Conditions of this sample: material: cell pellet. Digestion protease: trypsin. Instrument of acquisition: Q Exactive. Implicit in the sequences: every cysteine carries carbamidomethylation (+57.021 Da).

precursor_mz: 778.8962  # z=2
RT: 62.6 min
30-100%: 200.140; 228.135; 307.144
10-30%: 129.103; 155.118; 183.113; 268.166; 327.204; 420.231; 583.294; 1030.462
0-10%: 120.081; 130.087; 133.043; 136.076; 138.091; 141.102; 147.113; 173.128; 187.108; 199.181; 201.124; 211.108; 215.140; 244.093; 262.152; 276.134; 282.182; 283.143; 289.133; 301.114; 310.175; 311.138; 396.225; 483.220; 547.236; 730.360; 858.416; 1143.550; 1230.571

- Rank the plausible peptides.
  1. NLVSIGDGAFYLCK: very high, 99%

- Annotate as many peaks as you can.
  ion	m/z
y1	147.11
y2	307.14
y3	420.23
y4	583.29
y5	730.36
y7	858.42
y9	1030.46
y10	1143.55
y11	1230.57
b2	228.14
b3	327.20
y1-H2O	129.10
y1-NH3	130.09
y2-H2O	289.13
b2-NH3	211.11
b3-NH3	310.18
b4-H2O	396.23
a2	200.14
internal-SI-CO	173.13
internal-SI-H2O	183.11
internal-VS	187.11
internal-SI	201.12
internal-DGA	244.09
internal-GAF	276.13
internal-FY-CO	283.14
internal-GDGA	301.11
internal-FY	311.14
immonium F	120.08
immonium C(cam)	133.04
immonium Y	136.08

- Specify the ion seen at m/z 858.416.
  The peak at m/z 858.416 is y7: the last 7 residues (GAFYLCK), charge 1+.

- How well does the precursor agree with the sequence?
  Theoretical m/z = 778.8925, thus error = +4.7 ppm.

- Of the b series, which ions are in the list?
  b2 and b3.